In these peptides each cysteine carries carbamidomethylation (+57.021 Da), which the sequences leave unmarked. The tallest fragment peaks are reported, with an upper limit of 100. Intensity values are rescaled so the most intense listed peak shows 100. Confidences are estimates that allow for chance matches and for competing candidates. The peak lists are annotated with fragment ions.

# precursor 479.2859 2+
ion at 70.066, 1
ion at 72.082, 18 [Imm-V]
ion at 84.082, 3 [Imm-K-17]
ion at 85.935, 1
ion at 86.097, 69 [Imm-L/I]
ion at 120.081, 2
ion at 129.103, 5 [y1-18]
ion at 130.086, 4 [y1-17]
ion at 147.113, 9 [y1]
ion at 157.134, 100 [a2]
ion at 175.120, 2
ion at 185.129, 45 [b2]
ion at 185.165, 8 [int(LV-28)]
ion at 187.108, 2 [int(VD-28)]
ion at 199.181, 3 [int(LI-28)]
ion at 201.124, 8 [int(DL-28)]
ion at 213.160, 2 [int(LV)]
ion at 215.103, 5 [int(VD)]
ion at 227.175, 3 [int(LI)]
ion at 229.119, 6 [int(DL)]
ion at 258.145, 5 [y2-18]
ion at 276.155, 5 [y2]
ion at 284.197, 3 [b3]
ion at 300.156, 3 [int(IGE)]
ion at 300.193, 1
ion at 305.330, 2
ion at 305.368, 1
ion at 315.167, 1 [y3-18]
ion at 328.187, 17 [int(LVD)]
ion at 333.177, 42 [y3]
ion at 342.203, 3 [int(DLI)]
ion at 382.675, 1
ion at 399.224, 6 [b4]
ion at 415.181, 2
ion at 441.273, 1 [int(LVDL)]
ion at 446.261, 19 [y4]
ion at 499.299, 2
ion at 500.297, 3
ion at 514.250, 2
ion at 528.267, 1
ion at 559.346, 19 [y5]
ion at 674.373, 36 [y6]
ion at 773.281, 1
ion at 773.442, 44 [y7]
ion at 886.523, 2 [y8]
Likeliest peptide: ALVDLIGEK [0.99]
PTMs: none | Molecular formula: C43H76N10O14 | Backbone bonds with an ion: 8 of 8 | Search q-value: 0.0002 | Neutral mass: 956.557 Da | Stretches of unproven order: none

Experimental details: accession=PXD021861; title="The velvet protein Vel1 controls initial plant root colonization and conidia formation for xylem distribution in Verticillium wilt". This sample is of Verticillium dahliae JR2 origin. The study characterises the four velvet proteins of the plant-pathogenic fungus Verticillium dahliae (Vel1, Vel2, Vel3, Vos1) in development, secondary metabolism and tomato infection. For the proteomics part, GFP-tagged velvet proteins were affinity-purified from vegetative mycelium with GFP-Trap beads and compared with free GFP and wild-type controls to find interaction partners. Experimental condition: strain: JR2; material: vegetative mycelium; medium: potato dextrose medium; time: 72 h growth; extract: GFP-Trap affinity pull-down eluate. Protease: trypsin. MS instrument: Q Exactive HF | fragmentation: HCD.